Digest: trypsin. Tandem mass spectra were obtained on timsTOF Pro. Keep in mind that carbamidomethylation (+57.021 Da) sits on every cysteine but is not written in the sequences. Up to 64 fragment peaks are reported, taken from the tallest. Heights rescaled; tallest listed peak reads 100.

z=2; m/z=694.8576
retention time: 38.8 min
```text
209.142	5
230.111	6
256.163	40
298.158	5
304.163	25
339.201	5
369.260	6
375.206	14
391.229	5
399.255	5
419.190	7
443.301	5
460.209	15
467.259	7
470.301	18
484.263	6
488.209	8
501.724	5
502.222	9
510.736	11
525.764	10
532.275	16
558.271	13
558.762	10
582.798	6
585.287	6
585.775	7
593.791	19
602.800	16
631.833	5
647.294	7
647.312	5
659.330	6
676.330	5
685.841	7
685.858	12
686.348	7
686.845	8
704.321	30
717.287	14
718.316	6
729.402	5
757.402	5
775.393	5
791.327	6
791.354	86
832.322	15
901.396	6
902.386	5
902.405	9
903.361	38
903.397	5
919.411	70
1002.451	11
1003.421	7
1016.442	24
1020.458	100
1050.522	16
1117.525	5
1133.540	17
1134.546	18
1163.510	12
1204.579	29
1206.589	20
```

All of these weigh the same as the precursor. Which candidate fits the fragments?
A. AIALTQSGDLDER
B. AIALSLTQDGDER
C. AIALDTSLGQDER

A fits best.

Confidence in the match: confident
Peak assignments: 230.111: internal-TQ; 256.163: b3; 304.163: y2; 419.190: y3; 460.209: y8++; 470.301: b5; 501.724: y9-H2O++; 502.222: y9-NH3++; 510.736: y9++; 532.275: y4; 558.271: y10-H2O++; 558.762: y10-NH3++; 593.791: y11-H2O++; 602.800: y11++; 647.294: y5; 659.330: y12++; 685.841: p-H2O++; 686.348: p-NH3++; 686.845: p-NH3++ isotope; 704.321: y6; 791.354: y7; 901.396: y8-H2O; 902.386: y8-NH3; 903.397: y8-NH3 isotope; 919.411: y8; 1002.451: y9-H2O; 1003.421: y9-NH3; 1020.458: y9; 1133.540: y10; 1134.546: y10 isotope; 1204.579: y11